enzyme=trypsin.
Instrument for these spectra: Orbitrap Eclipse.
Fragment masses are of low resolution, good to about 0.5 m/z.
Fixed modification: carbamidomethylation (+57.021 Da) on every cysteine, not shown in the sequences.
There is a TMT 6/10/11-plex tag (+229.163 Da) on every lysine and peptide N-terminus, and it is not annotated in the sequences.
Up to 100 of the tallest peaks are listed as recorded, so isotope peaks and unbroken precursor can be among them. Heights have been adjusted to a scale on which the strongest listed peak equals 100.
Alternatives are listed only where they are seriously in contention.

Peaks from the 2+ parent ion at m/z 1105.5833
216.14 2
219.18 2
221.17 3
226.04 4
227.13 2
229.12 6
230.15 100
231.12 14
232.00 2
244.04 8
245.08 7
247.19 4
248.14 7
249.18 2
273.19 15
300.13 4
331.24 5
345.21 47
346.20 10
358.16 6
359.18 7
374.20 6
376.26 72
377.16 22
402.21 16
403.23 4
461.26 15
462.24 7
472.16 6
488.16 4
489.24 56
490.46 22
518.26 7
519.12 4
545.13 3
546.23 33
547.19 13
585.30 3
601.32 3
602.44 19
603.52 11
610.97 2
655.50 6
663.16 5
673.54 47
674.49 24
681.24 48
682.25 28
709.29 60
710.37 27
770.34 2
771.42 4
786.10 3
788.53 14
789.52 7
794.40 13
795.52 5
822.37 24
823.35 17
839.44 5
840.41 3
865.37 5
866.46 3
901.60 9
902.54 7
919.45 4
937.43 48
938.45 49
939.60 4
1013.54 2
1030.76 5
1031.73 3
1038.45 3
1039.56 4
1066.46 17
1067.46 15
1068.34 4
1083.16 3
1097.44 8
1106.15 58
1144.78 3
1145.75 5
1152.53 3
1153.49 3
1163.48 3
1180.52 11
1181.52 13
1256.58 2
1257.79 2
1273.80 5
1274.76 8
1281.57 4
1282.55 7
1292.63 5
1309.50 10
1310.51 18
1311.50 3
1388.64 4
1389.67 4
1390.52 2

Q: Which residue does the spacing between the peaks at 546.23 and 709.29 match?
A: That is a gap of 163.06, so it matches tyrosine (Y) (residue mass 163.06).

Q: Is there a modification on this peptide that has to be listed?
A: No, there is none to report.

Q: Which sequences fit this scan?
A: DGSGYIDENELDALLK, 0.99

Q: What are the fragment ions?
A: 345.21 b1, 358.16 y1-H2O, 359.18 y1-NH3, 374.20 a2, 376.26 y1, 377.16 y1 M+1, 402.21 b2, 403.23 b2 M+1, 461.26 a3, 489.24 b3, 518.26 a4, 546.23 b4, 547.19 b4 M+1, 602.44 y3, 655.50 y4-H2O, 673.54 y4, 674.49 y4 M+1, 681.24 a5, 709.29 b5, 710.37 b5 M+1, 771.42 y5-NH3, 788.53 y5, 789.52 y5 M+1, 794.40 a6, 822.37 b6, 901.60 y6, 919.45 b7-H2O, 937.43 b7, 1013.54 y7-NH3, 1030.76 y7, 1031.73 y7 M+1, 1038.45 a8, 1066.46 b8, 1144.78 y8, 1152.53 a9, 1163.48 b9-NH3, 1180.52 b9, 1256.58 y9-NH3, 1273.80 y9, 1281.57 a10, 1292.63 b10-NH3, 1309.50 b10, 1388.64 y10, 1389.67 y10 M+1

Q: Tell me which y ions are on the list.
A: y1, y3, y4, y5, y6, y7, y8, y9 and y10.

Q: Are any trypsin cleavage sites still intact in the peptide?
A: None.